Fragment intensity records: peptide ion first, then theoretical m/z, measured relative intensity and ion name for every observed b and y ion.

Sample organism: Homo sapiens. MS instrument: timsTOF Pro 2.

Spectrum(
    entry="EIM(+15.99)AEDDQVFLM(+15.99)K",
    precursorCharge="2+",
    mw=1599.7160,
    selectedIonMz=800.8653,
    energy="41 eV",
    msms=[
    (243.134,81,"b2"),
    (294.148,95,"y2"),
    (390.169,70,"b3"),
    (407.232,97,"y3"),
    (461.206,27,"b4"),
    (554.301,100,"y4"),
    (590.249,66,"b5"),
    (653.369,90,"y5"),
    (705.276,66,"b6"),
    (781.428,47,"y6"),
    (820.303,35,"b7"),
    (896.455,92,"y7"),
    (948.362,70,"b8"),
    (1011.482,68,"y8"),
    (1047.430,82,"b9"),
    (1140.524,90,"y9"),
    (1194.498,11,"b10"),
    (1211.561,68,"y10"),
    (1307.582,52,"b11"),
    (1358.597,60,"y11")
]
)

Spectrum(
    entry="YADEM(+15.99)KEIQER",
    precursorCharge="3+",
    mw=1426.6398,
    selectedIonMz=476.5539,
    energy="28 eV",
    msms=[
    (432.220,28,"y3"),
    (475.242,48,"y7 2+"),
    (545.304,29,"y4"),
    (597.277,100,"y9 2+"),
    (632.796,73,"y10 2+"),
    (674.347,62,"y5"),
    (802.442,87,"y6")
]
)

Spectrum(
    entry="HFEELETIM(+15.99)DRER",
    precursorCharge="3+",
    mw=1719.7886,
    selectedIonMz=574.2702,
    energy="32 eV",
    msms=[
    (285.135,91,"b2"),
    (414.177,36,"b3"),
    (460.263,53,"y3"),
    (468.732,53,"y7 2+"),
    (543.220,37,"b4"),
    (589.795,65,"y9 2+"),
    (654.317,100,"y10 2+"),
    (656.304,51,"b5"),
    (718.838,67,"y11 2+"),
    (785.346,58,"b6"),
    (792.372,92,"y12 2+"),
    (886.394,42,"b7"),
    (936.457,32,"y7")
]
)

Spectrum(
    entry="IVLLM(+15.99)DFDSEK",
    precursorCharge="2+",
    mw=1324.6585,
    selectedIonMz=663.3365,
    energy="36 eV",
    msms=[
    (363.187,100,"y3"),
    (478.214,53,"y4"),
    (740.310,55,"y6"),
    (887.345,57,"y7"),
    (1000.429,54,"y8"),
    (1113.513,65,"y9")
]
)

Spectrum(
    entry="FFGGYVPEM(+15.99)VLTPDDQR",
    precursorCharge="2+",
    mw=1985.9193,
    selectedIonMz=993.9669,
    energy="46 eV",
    msms=[
    (572.250,83,"b5"),
    (630.284,65,"y5"),
    (671.319,100,"b6"),
    (731.332,73,"y6"),
    (844.416,76,"y7"),
    (1256.602,87,"b11"),
    (1316.615,13,"y11"),
    (1357.650,47,"b12"),
    (1415.683,24,"y12"),
    (1692.790,77,"y15")
]
)

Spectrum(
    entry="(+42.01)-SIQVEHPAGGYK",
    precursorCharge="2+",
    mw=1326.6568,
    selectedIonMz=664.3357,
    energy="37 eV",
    msms=[
    (243.134,31,"b2"),
    (371.193,37,"b3"),
    (424.219,40,"y4"),
    (470.261,61,"b4"),
    (495.256,21,"y5"),
    (592.309,58,"y6"),
    (599.304,26,"b5"),
    (729.368,100,"y7"),
    (736.362,61,"b6"),
    (833.415,10,"b7"),
    (858.410,56,"y8"),
    (904.452,6,"b8"),
    (957.479,59,"y9"),
    (1018.495,29,"b10"),
    (1085.537,25,"y10"),
    (1181.559,21,"b11"),
    (1198.621,28,"y11")
]
)

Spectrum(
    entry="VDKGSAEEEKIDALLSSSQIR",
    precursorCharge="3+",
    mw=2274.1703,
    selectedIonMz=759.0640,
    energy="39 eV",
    msms=[
    (400.219,31,"b4"),
    (487.251,32,"b5"),
    (503.294,36,"y4"),
    (537.259,35,"b10 2+"),
    (545.299,23,"y10 2+"),
    (558.288,50,"b6"),
    (590.326,45,"y5"),
    (593.801,72,"b11 2+"),
    (651.315,59,"b12 2+"),
    (677.358,100,"y6"),
    (686.833,46,"b13 2+"),
    (687.331,36,"b7"),
    (743.375,49,"b14 2+"),
    (790.442,88,"y7"),
    (799.917,25,"b15 2+"),
    (816.373,58,"b8"),
    (843.433,69,"b16 2+"),
    (859.452,64,"y15 2+"),
    (894.971,36,"y16 2+"),
    (903.526,45,"y8"),
    (938.487,34,"y17 2+"),
    (945.416,29,"b9"),
    (966.997,45,"y18 2+"),
    (974.563,58,"y9"),
    (1073.511,8,"b10"),
    (1088.558,41,"y20 2+"),
    (1089.590,5,"y10"),
    (1186.595,37,"b11"),
    (1202.674,32,"y11"),
    (1485.743,30,"b14")
]
)

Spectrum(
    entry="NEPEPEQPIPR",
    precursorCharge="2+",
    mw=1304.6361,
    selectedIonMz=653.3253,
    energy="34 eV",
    msms=[
    (272.172,82,"y2"),
    (341.146,48,"b3"),
    (482.309,78,"y4"),
    (610.367,40,"y5"),
    (739.410,53,"y6"),
    (824.342,13,"b7"),
    (836.462,100,"y7"),
    (965.505,49,"y8"),
    (1062.558,46,"y9")
]
)

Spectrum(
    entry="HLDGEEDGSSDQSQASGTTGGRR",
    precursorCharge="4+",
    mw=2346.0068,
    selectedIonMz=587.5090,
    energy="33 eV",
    msms=[
    (396.210,74,"y8 2+"),
    (495.757,74,"y10 2+"),
    (539.273,100,"y11 2+"),
    (552.241,28,"b5"),
    (603.303,89,"y12 2+"),
    (681.284,64,"b6"),
    (704.332,47,"y14 2+"),
    (776.359,45,"y16 2+"),
    (791.412,39,"y8"),
    (796.311,23,"b7"),
    (853.332,26,"b8"),
    (1077.540,18,"y11")
]
)